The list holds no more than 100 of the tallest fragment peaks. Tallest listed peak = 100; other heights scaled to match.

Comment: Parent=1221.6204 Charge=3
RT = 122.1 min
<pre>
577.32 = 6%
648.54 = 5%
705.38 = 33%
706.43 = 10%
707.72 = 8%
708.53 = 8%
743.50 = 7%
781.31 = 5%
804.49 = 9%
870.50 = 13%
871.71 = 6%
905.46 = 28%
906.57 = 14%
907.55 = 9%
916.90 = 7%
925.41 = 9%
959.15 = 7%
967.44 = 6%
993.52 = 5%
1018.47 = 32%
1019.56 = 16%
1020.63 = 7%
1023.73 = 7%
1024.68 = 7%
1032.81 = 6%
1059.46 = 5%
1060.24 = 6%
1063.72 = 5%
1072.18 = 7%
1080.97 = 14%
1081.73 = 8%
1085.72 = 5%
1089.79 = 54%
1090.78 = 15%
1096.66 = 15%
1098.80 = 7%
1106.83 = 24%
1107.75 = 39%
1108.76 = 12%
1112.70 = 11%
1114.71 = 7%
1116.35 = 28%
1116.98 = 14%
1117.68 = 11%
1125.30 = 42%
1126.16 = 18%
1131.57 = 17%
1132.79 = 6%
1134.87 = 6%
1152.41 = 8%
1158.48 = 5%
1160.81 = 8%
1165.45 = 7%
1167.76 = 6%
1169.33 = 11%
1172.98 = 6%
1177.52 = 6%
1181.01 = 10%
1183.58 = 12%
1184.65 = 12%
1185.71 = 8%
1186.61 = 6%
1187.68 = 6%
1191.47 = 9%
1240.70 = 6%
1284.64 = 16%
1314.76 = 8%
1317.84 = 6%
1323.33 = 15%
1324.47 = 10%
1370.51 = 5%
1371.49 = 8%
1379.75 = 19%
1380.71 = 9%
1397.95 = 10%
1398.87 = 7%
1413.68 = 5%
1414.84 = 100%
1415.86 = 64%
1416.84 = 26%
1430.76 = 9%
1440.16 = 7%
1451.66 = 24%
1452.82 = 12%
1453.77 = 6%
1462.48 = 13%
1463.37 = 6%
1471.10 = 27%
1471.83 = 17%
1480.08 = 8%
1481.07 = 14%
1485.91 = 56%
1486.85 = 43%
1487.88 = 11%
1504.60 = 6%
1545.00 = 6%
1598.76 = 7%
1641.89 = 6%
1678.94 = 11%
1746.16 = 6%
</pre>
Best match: HGIVVSC[+71.0371]SAGNSGPNPETATNIAPWILTVGASTVDR 0.60; or something unlisted 0.40
Precursor neutral mass: 3661.839 Da
Fragment annotation: y5 (577.32), y7 (705.38), y7+i (706.43), y14²⁺ (743.50), y8 (804.49), y9 (905.46), y9+i (906.57), b9 or b19²⁺ (925.41), y19²⁺ (993.52), y10 (1018.47), y10+i (1019.56), b22²⁺ (1089.79), b11 (1096.66), y21²⁺ (1106.83), y11-NH3 (1114.71), b23²⁺ (1125.30), y11 (1131.57), b12 (1183.58), y25²⁺ (1284.64), y12 (1317.84), b26²⁺ (1323.33), b27²⁺ (1379.75), y13 (1414.84), y13+i (1415.86), b15 (1451.66), b15+i (1452.82), b29²⁺ (1480.08), y14 (1485.91), y14+i (1486.85), y15 (1598.76)

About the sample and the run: Source organism: Arabidopsis thaliana. Recorded for this sample: strain: Col-0; material: whole seedlings; genotype: wild type; treatment: GFP-Trap pull-down; time: 2 weeks; medium: half-strength MS agar; extract: GFP-Trap co-immunoprecipitate, in-gel trypsin digest. Proteolysis: trypsin. Instrument = LTQ Orbitrap Velos; fragmentation = CID. Low-resolution MS/MS; allow 0.5 m/z on fragment masses.